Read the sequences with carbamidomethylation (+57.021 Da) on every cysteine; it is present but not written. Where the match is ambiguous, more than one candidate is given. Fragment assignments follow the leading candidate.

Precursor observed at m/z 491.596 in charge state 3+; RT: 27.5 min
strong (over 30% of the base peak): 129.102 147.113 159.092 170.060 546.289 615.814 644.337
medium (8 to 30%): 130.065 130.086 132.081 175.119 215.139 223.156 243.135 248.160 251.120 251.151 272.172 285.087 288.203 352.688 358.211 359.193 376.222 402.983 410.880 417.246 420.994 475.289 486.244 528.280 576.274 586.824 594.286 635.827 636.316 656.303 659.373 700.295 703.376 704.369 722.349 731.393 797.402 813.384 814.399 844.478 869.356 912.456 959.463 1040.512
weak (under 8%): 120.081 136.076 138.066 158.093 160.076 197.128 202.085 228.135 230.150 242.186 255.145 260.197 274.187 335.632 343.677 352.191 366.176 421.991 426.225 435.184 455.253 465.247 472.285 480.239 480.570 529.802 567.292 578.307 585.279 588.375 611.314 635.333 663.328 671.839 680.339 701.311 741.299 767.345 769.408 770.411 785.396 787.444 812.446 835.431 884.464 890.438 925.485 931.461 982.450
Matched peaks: 158.093: y1-NH3 | 175.119: y1 | 242.186: b2 | 288.203: y2 | 343.677: b6^2+ | 417.246: y3 | 528.280: y4-H2O | 546.289: y4 | 659.373: y5 | 671.839: y11-NH3^2+ | 770.411: y6-NH3 | 814.399: b7
Candidate: LKNSENQIQ(deam)ELR, 0.90
Modifications: deamidation on Q9; Cleavages seen: 7 of 11; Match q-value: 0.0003; Protein: C1q domain-containing protein (LOC127363984, A0A8P4FZY9); Protein positions: 62-73; Measured neutral mass: 1471.766 Da

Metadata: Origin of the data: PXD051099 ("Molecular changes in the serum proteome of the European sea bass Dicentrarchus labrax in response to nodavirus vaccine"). Species of origin: Dicentrarchus labrax. The sample: material: blood serum. Enzymatic digestion was performed using trypsin. The mass spectrometer used for acquisition was Orbitrap Exploris 480.